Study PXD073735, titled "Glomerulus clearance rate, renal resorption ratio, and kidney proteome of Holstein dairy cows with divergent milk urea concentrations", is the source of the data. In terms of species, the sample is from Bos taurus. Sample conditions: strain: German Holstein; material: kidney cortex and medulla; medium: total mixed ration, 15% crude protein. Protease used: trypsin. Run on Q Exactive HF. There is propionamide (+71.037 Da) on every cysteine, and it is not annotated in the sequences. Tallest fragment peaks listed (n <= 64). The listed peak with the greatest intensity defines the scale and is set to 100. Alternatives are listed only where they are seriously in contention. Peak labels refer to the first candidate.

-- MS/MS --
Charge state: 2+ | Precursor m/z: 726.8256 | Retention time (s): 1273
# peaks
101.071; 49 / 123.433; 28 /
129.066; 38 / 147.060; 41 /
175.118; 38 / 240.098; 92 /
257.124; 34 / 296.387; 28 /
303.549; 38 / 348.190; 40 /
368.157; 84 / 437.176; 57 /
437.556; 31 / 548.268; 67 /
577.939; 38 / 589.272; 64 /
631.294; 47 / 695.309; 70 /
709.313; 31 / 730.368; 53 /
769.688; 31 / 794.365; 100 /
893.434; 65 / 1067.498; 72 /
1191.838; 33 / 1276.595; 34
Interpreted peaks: 348.190 -> y3 +NSK, 548.268 -> y5 +AE, 695.309 -> y6 +M[Oxidation], 794.365 -> y7 +V, 893.434 -> y8 +V, 1067.498 -> y9 +C, 589.272 -> y10-H2O++, 240.098 -> b2-H2O, 368.157 -> b3-H2O, 257.124 -> internal QQ, 101.071 -> immonium Q
Likeliest peptide: EQQCVVM[Oxidation]AENSK (99%)
Theoretical neutral mass: 1451.6385 Da
Intensity explained: 57%
Backbone bonds with an ion: 6 of 11
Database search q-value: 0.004
Protein match: Plasminogen (PLG, P06868)
Species: Bos taurus